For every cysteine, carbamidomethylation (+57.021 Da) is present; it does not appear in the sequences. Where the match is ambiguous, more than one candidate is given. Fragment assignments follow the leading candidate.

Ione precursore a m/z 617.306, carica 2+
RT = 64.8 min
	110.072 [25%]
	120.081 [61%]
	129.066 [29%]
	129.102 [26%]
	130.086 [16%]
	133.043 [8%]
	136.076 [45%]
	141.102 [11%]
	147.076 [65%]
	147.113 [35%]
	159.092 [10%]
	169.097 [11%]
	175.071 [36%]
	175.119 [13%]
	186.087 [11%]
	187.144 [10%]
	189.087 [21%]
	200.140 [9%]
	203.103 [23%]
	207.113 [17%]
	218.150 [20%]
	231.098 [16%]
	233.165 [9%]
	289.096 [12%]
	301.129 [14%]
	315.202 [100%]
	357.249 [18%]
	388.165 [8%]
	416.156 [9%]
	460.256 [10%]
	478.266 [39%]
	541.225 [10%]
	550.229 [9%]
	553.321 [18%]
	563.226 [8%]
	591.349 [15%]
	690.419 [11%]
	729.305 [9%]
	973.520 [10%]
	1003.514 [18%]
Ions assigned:
* 129.102 = y1-H2O
* 130.086 = y1-NH3
* 147.113 = y1
* 203.103 = a2
* 231.098 = b2
* 357.249 = y3
* 1003.514 = y9
Proposed peptide: TESMDALEPLK (good, 90%)
Elemental formula: C52H88N12O20S; Calculated mass: 1232.5959 Da; Share of listed intensity explained: 18%; Cleavages seen: 3 of 10; Source protein: Cytoskeleton assembly control protein (A0A0F7SEG5); Residues: 253-263; Organism: Phaffia rhodozyma; Residues whose order the peaks leave open: T1-E2, S3-E8, P9-L10

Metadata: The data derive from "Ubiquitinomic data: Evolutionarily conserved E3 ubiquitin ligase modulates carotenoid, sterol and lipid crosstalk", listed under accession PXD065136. Sample origin: Phaffia rhodozyma. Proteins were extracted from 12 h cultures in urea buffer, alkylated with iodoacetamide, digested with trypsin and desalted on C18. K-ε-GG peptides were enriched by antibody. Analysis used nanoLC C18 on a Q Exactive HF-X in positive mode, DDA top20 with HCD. enzyme=trypsin. Precursors were fragmented using HCD; instrument: Q Exactive HF-X.